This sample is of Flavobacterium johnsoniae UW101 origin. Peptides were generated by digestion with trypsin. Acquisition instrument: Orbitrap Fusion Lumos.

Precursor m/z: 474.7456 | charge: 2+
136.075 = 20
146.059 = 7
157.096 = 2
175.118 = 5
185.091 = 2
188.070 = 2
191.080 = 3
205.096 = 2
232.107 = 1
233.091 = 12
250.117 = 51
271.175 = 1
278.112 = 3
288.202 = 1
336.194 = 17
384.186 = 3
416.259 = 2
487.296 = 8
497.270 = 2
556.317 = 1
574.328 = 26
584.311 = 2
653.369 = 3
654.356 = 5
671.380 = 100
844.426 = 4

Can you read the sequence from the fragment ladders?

Converting the precursor at m/z 474.7456 (2+) to neutral mass gives 947.477 Da.

From a start of water plus a proton (19.018), the y ions read from the C-terminal end:
y1 175.118: +156.100 = R
y2 288.202: +113.084 = L/I
y3 416.259: +128.057 = Q
y4 487.296: +71.037 = A
y5 574.328: +87.032 = S
y6 671.380: +97.052 = P
Mass difference, last y ion to MH+: 277.10 = a gap that may be N + Y (this step gives no order)

Putting the steps together: <277.10>PSAQLR. This is not a full sequence. L stands for leucine or isoleucine, which have the same mass.

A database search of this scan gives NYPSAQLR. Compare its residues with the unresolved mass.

Gap 277.10 -> NY (277.106)
Peptide mass: 947.482 Da (calculated).

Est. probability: 0.99
What each peak is: y1 +R 175.12; y2 +L 288.20; y3 +Q 416.26; y4 +A 487.30; y5 +S 574.33; y6 +P 671.38; y6²⁺ 336.19; b2 +NY 278.11; y2-NH3 271.18; y5-H2O 556.32; y6-H2O 653.37; y6-NH3 654.36; a2 250.12; PS-CO internal 157.10; PS internal 185.09; PSAQ internal 384.19; PSAQL internal 497.27; immonium Y 136.08